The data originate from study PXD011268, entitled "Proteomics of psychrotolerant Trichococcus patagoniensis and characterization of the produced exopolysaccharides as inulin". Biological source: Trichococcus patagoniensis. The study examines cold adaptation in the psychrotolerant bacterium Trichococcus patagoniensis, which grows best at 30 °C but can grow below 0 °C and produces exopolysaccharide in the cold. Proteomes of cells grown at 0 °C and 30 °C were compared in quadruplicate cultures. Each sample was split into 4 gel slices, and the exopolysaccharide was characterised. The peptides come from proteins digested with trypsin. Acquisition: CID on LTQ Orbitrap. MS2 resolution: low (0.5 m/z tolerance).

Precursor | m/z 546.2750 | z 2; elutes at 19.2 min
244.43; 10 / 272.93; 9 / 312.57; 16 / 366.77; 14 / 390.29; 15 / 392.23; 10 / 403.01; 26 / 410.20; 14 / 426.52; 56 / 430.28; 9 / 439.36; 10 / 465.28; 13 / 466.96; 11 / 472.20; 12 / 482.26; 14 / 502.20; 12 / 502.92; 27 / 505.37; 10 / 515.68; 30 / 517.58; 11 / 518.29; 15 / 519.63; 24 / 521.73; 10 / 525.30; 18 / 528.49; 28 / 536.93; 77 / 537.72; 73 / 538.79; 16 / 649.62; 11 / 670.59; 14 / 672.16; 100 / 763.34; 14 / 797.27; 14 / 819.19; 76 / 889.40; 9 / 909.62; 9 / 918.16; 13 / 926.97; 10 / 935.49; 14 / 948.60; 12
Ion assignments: {"y3+": 426.52, "y4+": 525.30, "y5+": 672.16, "y6+": 819.19, "y6++": 410.20, "y8++": 502.92, "b3+": 272.93, "b7-NH3+": 763.34, "parent-H2O++": 536.93}
Candidate: SGQFFVNHR, secure, 99%
Elemental formula: C49H70N16O13; Calculated monoisotopic mass: 1090.5308 Da; Mass error: +4.2 ppm; Protein: Small ribosomal subunit protein uS2 (rpsB, A0A2T5IKB4); Organism: Trichococcus patagoniensis; Stretches of unproven order: G2-Q3, N7-R9